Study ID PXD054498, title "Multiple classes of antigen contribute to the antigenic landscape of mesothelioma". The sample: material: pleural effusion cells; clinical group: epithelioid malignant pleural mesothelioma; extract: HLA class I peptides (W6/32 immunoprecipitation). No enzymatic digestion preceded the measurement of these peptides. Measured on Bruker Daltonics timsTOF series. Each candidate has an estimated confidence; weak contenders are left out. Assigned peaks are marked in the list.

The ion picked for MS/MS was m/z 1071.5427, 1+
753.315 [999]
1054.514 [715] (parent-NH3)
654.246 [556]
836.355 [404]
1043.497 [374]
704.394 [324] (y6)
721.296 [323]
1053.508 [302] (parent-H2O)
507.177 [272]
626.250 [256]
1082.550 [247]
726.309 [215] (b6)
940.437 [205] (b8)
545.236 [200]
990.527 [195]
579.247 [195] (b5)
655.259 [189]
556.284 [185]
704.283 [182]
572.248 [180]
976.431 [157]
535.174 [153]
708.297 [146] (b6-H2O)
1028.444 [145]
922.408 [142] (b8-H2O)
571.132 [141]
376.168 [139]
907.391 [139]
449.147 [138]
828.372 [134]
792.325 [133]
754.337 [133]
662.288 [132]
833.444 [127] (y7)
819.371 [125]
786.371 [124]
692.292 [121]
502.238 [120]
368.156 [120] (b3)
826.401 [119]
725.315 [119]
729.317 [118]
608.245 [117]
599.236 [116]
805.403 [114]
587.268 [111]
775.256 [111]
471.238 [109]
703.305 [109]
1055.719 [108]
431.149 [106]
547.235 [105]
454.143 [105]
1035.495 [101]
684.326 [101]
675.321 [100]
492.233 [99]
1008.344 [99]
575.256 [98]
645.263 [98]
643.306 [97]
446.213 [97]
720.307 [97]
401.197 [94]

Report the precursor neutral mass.
Take the m/z, subtract 1.00728, multiply what remains by 1, and you get 1070.535 Da.

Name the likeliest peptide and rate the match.
THEPNFTII
Match probability: 99%

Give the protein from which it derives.
5'-3' exoribonuclease 2 (XRN2, Q9H0D6), residues 243 to 251.